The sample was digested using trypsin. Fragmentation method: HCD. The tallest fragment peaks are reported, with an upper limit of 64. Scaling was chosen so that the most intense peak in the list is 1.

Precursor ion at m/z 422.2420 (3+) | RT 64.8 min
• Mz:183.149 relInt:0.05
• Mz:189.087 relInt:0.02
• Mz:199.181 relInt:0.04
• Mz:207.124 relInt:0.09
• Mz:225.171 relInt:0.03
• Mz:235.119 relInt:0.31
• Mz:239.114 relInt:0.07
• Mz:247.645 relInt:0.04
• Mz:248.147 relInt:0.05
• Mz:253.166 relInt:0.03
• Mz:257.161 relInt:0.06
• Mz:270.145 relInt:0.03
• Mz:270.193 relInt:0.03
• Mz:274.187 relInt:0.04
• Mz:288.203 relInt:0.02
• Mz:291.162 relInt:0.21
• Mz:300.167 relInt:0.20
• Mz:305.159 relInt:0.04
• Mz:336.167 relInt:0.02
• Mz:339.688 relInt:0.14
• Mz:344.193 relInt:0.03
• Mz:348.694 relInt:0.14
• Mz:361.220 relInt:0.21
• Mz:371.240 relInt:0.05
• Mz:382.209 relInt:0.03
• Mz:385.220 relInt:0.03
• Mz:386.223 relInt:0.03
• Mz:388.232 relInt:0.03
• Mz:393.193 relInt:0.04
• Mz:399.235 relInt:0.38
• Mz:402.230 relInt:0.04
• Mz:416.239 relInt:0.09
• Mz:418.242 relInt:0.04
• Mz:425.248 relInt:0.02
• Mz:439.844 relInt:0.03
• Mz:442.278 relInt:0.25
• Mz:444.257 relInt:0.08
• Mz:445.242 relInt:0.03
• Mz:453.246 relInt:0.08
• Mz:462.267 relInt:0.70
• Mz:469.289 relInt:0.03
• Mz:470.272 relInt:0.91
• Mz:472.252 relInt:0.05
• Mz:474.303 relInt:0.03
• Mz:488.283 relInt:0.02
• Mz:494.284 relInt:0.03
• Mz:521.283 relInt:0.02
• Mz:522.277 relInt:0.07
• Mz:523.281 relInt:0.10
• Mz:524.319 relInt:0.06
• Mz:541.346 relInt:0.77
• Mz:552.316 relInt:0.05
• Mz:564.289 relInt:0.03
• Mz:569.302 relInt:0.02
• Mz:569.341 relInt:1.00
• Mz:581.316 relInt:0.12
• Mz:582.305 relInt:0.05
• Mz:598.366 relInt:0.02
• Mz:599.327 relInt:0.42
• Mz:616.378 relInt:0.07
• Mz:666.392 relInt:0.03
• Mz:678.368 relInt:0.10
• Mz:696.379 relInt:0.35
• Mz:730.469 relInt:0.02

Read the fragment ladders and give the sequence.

In neutral form, the 3+ precursor at m/z 422.2420 has a mass of 1263.704 Da.

Take water plus a proton (19.018) as the start and read the y series from the C-terminus:
y2 274.187: +255.169 = maybe R + V; order not shown
y3 361.220: +87.033 = S
y4 462.267: +101.047 = T
y5 599.327: +137.060 = H
y6 696.379: +97.052 = P
Interval from the last y ion to the full peptide (MH+): 568.33 = an unresolved gap

b ladder, read from the N-terminal end, beginning with a proton (1.007):
b2 270.193: +269.186 = maybe L/I + R; order not shown
b3 399.235: +129.042 = E
b4 470.272: +71.037 = A
b5 569.341: +99.069 = V
b6 666.392: +97.051 = P

These steps get as far as (269.186 Da)EAVPHTS(255.169 Da), leaving the gaps open.

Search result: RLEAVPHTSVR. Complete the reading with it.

Gap 269.186 -> RL (269.185)
Gap 255.169 -> VR (255.170)
Its calculated mass is 1263.705 Da, and the precursor gives 1263.704.

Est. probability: 0.99
Assigned peaks: int TS at 189.09; int PH-CO at 207.12; int PH at 235.12; int HT at 239.11; b2-NH3 at 253.17; y2-NH3 at 257.16; b2 at 270.19; y2 at 274.19; y5-H2O 2+ at 291.16; y5 2+ at 300.17; int PHT at 336.17; y6-H2O 2+ at 339.69; y3-NH3 at 344.19; y6 2+ at 348.69; y3 at 361.22; a3 at 371.24; b3-NH3 at 382.21; b3 at 399.24; b7 2+ at 402.23; precursor-H2O 3+ at 416.24; a4 at 442.28; y4-H2O at 444.26; y4-NH3 at 445.24; b4-NH3 at 453.25; y4 at 462.27; b4 at 470.27; a5 at 541.35; b5-NH3 at 552.32; b5 at 569.34; y5-H2O at 581.32; y5-NH3 at 582.31; y5 at 599.33; b6 at 666.39; y6-H2O at 678.37; y6 at 696.38